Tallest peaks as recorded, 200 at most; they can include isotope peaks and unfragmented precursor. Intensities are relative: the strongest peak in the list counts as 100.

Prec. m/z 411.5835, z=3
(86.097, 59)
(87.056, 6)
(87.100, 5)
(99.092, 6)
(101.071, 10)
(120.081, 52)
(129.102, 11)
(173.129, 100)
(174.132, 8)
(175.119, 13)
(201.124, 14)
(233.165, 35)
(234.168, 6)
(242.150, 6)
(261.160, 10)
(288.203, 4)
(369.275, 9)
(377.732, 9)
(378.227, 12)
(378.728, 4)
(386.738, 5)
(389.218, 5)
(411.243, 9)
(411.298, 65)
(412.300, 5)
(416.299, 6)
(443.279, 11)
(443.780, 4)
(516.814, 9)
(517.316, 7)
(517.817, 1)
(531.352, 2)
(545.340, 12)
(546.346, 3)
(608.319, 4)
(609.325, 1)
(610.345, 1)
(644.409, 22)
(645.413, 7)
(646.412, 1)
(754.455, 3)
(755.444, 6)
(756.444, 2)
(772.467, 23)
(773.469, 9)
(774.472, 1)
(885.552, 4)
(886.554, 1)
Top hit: SLFLQVEKLR (very strong, 99%)
Mods: none
Error: -0.2 ppm
Matched intensity: 80%
Backbone bonds with an ion: 8 of 9
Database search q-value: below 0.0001
Taxon: Mus musculus
Fragment annotation:
y(1)	175.119
y(2)	288.203
y(3)	416.299
y(4)	545.340
y(5)	644.409
y(6)	772.467
y(6)²⁺	386.738
y(7)	885.552
y(7)²⁺	443.279
y(8)²⁺	516.814
b(2)	201.124
y(6)-H2O	754.455
y(6)-NH3	755.444
y(6)-H2O²⁺	377.732
y(6)-NH3²⁺	378.227
a(2)	173.129
int LF-CO	233.165
int LQ	242.150
int LF	261.160
int FLQ	389.218
Imm-L/I	86.097
Imm-Q	101.071
Imm-F	120.081
Imm-L/I 13C	87.100
a(2) 13C	174.132
int LF-CO 13C	234.168
y(6)-NH3²⁺ 13C	378.728
y(7)²⁺ 13C	443.780
y(8)²⁺ 13C	517.316
y(8)²⁺ 13C2	517.817
y(4) 13C	546.346
y(5) 13C	645.413
y(5) 13C2	646.412
y(6)-NH3 13C	756.444
y(6) 13C	773.469
y(6) 13C2	774.472
y(7) 13C	886.554

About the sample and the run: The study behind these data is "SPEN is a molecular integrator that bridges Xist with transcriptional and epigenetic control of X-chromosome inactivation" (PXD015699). The sample was taken from Mus musculus. The sample: material: nuclear extract; extract: GFP-trap immunoprecipitate. The protein sample was treated with trypsin for digestion. The spectra come from Q Exactive HF-X, and fragmentation was by HCD.